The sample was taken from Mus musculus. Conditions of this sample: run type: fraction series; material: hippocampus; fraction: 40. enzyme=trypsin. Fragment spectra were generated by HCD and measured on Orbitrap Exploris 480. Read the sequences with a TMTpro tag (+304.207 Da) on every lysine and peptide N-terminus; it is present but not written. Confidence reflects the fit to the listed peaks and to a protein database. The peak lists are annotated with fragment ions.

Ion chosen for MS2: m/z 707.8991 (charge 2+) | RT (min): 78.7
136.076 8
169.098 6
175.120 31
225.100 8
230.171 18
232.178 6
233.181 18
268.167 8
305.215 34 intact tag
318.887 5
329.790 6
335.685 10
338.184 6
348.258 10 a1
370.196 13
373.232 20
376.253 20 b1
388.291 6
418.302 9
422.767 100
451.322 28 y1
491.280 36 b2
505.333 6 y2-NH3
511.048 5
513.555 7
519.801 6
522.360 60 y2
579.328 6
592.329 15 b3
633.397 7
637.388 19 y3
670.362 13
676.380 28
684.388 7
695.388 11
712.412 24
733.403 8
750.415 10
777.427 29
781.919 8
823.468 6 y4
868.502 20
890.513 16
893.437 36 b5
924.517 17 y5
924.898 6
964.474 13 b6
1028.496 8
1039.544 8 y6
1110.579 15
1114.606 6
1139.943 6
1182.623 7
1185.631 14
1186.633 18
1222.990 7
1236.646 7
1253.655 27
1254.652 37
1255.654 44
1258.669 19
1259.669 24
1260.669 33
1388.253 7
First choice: ADTWDAK (high)
Modified residues: only the fixed ones
Theoretical neutral mass: 1413.7749 Da
Bond coverage: 6 of 6
Source protein: E3 ubiquitin-protein ligase TRIP12 (Trip12, G5E870)
Position in protein: 1904-1910
Observed mass: 1413.784 Da
Order not fixed by the main ion series: none